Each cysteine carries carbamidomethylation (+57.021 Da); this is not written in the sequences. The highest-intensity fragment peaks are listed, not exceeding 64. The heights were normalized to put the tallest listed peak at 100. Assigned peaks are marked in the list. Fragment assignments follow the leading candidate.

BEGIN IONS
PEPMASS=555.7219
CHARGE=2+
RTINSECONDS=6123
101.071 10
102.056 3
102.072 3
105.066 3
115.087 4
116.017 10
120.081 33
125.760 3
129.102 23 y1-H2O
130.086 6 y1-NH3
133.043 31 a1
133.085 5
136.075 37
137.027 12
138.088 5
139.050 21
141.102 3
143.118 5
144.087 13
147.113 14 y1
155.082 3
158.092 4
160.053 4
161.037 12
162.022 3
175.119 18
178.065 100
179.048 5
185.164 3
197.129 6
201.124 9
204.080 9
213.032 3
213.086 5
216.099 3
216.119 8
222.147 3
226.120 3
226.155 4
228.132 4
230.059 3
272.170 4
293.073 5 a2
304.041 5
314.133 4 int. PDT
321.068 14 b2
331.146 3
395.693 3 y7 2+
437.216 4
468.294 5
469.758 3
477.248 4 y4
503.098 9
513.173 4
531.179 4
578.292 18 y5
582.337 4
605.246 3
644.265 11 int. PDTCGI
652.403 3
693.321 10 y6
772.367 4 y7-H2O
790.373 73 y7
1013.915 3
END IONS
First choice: CCPDTCGIK
P(correct): 99%
Calculated mass: 1109.4304 Da; Explained intensity: 33%; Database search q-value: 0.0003; Protein match: Antileukoproteinase (SLPI, P03973); Residues: 63-71; Residues the ladder does not order: C6-I8

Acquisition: The study covers Mycobacterium tuberculosis and Homo sapiens. Conditions of this sample: extract: FASP tryptic digest. The digestion used trypsin. Note that the data were acquired on Q Exactive with HCD fragmentation.